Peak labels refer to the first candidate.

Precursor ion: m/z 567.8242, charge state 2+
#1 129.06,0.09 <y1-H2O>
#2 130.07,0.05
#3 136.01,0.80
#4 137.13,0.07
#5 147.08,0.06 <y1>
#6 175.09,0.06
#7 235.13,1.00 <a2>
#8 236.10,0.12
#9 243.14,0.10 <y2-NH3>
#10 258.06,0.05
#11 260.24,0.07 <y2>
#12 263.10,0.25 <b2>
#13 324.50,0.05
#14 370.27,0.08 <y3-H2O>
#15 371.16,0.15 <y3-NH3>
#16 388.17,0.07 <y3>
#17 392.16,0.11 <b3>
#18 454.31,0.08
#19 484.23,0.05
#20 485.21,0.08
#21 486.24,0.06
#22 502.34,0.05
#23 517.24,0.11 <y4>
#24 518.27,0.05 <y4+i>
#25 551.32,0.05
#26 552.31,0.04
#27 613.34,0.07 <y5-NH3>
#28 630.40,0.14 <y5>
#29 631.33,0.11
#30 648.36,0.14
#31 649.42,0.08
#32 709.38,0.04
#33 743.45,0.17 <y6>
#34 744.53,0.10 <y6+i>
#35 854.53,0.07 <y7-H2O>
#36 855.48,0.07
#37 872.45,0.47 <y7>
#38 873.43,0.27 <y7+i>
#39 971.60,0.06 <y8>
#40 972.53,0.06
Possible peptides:
1. YVELLEQIK (prob. 99%)
Formula: C53H87N11O16
Precursor mass error: +0.5 ppm
Share of listed intensity explained: 62%
Bonds covered: 8 of 8
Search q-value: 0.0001
Measured neutral mass: 1133.634 Da
Order not shown by the fragments: none

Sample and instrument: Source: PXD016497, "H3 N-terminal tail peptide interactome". Sampled organism(s): Xenopus laevis. Enzyme: trypsin. The instrument was Orbitrap Fusion, and the fragmentation method was HCD. Fragments were measured at unit resolution, so match them within 0.5 m/z.